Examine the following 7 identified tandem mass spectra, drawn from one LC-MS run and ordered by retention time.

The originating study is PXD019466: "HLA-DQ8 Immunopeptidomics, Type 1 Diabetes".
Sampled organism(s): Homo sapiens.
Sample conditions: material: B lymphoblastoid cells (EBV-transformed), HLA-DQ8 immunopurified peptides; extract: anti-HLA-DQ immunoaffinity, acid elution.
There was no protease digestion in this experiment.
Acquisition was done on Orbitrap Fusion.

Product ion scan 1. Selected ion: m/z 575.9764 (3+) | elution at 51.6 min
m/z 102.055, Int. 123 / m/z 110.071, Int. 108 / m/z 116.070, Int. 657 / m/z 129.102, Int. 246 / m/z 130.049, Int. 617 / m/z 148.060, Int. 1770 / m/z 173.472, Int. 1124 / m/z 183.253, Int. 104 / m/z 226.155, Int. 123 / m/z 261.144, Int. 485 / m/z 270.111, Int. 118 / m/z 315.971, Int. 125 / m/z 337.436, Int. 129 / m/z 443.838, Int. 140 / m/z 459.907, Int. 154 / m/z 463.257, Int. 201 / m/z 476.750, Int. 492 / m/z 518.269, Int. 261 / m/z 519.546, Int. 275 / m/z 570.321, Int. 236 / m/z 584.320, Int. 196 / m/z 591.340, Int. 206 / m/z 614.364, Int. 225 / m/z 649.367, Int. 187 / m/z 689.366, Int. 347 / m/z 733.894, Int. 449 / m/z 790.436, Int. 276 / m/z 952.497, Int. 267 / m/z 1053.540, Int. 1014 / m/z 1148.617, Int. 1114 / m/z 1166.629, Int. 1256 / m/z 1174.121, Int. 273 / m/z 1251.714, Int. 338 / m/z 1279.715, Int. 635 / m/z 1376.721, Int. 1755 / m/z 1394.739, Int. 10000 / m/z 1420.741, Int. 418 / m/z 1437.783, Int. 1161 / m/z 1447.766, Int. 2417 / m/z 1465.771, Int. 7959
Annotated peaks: 148.06 -> y1 +E, 261.14 -> y2 +L, 952.50 -> b9, 476.75 -> b9^2, 1053.54 -> b10 +T, 1166.63 -> b11 +L, 1279.72 -> b12 +L, 1394.74 -> b13 +D, 1465.77 -> b14 +A, 130.05 -> y1-H2O, 518.27 -> b10-H2O^2, 1148.62 -> b11-H2O, 1376.72 -> b13-H2O, 689.37 -> b13-NH3^2, 1447.77 -> b14-H2O, 1251.71 -> a12, 1437.78 -> a14, 102.06 -> imm(E), 110.07 -> imm(H)
Plausible peptides:
1) KTGRDASVHTLLDALE | strong, 90%
PTMs: none
Precursor error: +1.0 ppm
Order taken from the database: K1-H9

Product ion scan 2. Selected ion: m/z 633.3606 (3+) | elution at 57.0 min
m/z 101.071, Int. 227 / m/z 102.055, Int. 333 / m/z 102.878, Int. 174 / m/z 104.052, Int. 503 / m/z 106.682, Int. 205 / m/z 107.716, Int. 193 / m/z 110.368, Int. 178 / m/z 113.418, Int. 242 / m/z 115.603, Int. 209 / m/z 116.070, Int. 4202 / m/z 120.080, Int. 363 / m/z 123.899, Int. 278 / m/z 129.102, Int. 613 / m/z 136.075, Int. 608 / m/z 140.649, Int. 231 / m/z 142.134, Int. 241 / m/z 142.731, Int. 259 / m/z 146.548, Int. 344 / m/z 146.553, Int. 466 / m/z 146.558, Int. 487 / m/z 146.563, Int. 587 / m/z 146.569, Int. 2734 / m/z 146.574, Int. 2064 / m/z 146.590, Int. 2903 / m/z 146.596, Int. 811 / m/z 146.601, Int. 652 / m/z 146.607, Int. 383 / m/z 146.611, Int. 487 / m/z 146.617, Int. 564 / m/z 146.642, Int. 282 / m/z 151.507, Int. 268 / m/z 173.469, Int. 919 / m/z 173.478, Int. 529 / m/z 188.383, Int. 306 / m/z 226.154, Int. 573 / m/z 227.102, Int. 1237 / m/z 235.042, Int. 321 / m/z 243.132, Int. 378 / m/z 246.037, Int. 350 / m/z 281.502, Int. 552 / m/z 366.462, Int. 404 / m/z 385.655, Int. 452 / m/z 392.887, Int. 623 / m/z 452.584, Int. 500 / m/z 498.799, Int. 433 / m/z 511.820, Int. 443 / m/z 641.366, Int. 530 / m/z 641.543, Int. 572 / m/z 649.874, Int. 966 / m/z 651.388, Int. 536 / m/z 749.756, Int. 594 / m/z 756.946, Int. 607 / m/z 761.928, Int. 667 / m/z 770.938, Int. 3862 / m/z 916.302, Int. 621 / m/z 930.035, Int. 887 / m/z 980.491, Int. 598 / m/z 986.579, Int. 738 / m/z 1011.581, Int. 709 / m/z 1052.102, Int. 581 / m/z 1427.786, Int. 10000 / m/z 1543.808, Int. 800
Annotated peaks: 116.07 -> y1 +P, 226.15 -> b2 +KP, 511.82 -> b9^2, 649.87 -> b11^2 +FE, 1427.79 -> b12 +E, 770.94 -> b13^2 +I, 227.10 -> y2-H2O, 641.37 -> b11-NH3^2, 761.93 -> b13-H2O^2, 243.13 -> EI internal, 102.06 -> imm(E), 120.08 -> imm(F)
Plausible peptides:
1) KPKKENIIAFEEIIEP | strong, 90%
PTMs: none
Precursor error: +2.1 ppm
Order taken from the database: K1-P2, K3-A9, F10-E11, I14-E15

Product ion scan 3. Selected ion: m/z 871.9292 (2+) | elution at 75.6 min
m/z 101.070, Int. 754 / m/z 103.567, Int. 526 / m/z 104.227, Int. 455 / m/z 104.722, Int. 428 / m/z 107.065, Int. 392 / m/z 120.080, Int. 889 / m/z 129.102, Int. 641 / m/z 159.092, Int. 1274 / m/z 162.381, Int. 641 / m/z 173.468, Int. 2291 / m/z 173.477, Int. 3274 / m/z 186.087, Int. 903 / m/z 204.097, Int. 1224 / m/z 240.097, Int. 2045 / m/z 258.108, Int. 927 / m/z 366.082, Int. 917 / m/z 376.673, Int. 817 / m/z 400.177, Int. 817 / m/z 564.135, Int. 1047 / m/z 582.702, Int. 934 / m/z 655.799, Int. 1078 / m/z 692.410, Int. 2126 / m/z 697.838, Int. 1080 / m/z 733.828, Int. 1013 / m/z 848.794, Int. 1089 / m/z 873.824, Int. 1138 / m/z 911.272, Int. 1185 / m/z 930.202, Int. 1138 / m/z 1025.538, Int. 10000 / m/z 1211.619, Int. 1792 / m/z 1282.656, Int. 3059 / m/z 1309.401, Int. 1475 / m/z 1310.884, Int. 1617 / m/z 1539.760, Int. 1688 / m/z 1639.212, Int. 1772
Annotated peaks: 204.10 -> y2 +QG, 692.41 -> b6, 1025.54 -> b9 +FAD, 1211.62 -> b10 +W, 1282.66 -> b11 +A, 1539.76 -> b13 +QE, 186.09 -> y2-H2O, 240.10 -> QE-H2O internal, 258.11 -> QE internal, 101.07 -> imm(Q), 120.08 -> imm(F), 159.09 -> imm(W)
Plausible peptides:
1) VPRLPEFADWAQEQG | strong, 90%
PTMs: none
Precursor error: +0.8 ppm
Order taken from the database: V1-E6, F7-D9, Q12-E13, Q14-G15

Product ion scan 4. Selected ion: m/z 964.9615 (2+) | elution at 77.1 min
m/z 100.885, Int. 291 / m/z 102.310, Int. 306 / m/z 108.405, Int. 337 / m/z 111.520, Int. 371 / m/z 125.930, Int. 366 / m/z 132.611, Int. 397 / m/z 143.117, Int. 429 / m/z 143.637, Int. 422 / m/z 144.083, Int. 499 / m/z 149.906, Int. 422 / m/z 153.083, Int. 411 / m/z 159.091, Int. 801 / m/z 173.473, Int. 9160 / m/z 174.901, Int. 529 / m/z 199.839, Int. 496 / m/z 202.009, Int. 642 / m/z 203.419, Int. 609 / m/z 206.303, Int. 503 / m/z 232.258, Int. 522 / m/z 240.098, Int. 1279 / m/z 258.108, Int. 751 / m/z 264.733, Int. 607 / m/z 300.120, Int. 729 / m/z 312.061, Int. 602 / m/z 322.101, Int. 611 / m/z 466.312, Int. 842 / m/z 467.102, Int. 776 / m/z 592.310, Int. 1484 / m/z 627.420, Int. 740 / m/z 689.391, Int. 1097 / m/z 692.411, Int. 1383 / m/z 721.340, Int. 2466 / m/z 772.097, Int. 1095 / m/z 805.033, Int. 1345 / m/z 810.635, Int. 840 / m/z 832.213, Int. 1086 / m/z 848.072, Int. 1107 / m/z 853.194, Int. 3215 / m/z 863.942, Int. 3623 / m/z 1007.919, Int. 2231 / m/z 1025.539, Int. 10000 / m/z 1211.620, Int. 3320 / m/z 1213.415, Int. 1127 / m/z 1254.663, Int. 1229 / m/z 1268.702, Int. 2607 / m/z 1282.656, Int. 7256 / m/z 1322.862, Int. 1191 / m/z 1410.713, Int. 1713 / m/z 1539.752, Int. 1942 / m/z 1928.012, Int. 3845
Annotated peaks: 466.31 -> b4, 692.41 -> b6 +PE, 1025.54 -> b9 +FAD, 1211.62 -> b10 +W, 1282.66 -> b11 +A, 1410.71 -> b12 +Q, 1539.75 -> b13 +E, 1254.66 -> a11, 159.09 -> imm(W)
Plausible peptides:
1) VPRLPEFADWAQEQGDA | strong, 90%
PTMs: none
Precursor error: +1.0 ppm
Order taken from the database: V1-L4, P5-E6, F7-D9, Q14-A17

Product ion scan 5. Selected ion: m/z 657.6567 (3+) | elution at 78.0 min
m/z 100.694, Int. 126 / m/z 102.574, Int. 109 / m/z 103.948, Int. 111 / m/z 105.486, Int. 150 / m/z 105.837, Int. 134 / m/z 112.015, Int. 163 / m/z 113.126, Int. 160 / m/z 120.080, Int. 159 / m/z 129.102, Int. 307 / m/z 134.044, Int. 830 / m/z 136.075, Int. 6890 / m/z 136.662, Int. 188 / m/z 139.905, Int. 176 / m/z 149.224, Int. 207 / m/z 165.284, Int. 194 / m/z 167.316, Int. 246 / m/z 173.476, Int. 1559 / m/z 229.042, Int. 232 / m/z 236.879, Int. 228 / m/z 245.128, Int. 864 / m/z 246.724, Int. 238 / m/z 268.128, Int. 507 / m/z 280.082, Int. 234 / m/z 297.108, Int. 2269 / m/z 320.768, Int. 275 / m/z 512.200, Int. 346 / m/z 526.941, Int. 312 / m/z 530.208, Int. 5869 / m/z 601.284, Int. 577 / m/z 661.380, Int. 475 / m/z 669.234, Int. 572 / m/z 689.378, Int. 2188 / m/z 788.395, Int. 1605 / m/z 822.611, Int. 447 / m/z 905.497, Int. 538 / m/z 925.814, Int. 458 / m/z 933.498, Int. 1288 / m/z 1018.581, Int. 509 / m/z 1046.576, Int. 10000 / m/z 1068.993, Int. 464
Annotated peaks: 134.04 -> y1 +D, 297.11 -> y2 +Y, 689.38 -> b5, 933.50 -> b7 +PF, 1046.58 -> b8 +L, 788.40 -> b13^2, 661.38 -> a5, 905.50 -> a7, 1018.58 -> a8, 245.13 -> PF internal, 530.21 -> PSTED internal, 120.08 -> imm(F), 136.08 -> imm(Y)
Plausible peptides:
1) KFHYLPFLPSTEDVYD | strong, 90%
PTMs: none
Precursor error: +1.1 ppm
Order taken from the database: K1-L5, P6-F7, P9-D13

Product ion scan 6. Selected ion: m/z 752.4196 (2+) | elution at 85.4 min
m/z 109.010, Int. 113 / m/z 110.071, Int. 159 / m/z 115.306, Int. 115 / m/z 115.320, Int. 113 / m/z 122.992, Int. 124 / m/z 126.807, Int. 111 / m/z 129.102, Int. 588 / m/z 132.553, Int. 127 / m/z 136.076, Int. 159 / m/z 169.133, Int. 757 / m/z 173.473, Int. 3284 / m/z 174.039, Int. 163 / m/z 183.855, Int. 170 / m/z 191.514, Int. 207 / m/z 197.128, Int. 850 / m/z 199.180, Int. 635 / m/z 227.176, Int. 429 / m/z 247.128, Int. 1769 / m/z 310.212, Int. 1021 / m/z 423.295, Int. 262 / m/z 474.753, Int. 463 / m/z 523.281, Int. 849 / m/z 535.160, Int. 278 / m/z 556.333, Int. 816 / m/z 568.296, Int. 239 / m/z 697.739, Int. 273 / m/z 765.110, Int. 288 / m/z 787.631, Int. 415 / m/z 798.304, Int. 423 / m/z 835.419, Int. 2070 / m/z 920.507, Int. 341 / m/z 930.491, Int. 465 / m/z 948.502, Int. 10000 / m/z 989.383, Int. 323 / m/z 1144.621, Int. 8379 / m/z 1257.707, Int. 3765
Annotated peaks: 247.13 -> y2 +LD, 556.33 -> y5 +PVI, 835.42 -> b7, 948.50 -> b8 +L, 474.75 -> b8^2, 523.28 -> b9^2 +P, 1144.62 -> b10 +V, 1257.71 -> b11 +I, 568.30 -> b5-NH3, 930.49 -> b8-H2O, 920.51 -> a8, 169.13 -> PV-CO internal, 197.13 -> PV internal, 199.18 -> IL-CO internal, 227.18 -> IL internal, 310.21 -> LPV internal, 423.30 -> LPVI internal, 136.08 -> imm(Y)
Plausible peptides:
1) KEIVDSYLPVILD | strong, 90%
PTMs: none
Precursor error: +1.0 ppm
Order taken from the database: K1-Y7, L12-D13

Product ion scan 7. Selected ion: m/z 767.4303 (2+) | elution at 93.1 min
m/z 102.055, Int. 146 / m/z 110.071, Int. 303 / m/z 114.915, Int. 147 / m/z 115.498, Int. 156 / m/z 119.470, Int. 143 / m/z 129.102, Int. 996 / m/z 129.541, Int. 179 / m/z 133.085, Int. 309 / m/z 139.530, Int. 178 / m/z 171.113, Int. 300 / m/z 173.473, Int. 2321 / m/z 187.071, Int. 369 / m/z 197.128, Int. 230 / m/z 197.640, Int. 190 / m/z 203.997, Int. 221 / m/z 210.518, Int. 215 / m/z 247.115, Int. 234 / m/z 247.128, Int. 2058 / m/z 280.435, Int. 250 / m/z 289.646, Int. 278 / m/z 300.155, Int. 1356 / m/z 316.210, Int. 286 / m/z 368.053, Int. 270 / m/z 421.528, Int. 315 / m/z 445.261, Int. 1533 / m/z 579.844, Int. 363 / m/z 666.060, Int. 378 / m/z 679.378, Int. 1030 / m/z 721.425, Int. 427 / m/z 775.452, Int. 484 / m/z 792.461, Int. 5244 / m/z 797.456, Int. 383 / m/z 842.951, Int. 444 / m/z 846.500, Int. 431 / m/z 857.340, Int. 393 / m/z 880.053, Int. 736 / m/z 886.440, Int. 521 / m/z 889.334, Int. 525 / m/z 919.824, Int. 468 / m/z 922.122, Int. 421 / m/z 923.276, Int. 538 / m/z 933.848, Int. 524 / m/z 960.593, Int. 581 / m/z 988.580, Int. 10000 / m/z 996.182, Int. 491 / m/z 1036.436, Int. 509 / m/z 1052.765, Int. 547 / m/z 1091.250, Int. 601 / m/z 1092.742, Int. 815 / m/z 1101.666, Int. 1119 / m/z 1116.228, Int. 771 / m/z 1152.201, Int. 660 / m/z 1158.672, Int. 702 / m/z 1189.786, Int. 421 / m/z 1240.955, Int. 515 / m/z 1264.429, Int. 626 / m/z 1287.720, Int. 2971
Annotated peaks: 247.13 -> y2 +ID, 721.43 -> b8, 792.46 -> b9 +A, 988.58 -> b11 +PV, 1101.67 -> b12 +I, 1158.67 -> b13 +G, 1287.72 -> b14 +E, 171.11 -> IG internal, 187.07 -> GE internal, 197.13 -> PV internal, 300.16 -> IGE internal, 102.06 -> imm(E)
Plausible peptides:
1) IPLPSGVGAPVIGEID | strong, 90%
PTMs: none
Precursor error: +0.7 ppm
Order taken from the database: I1-G8, P10-V11, I15-D16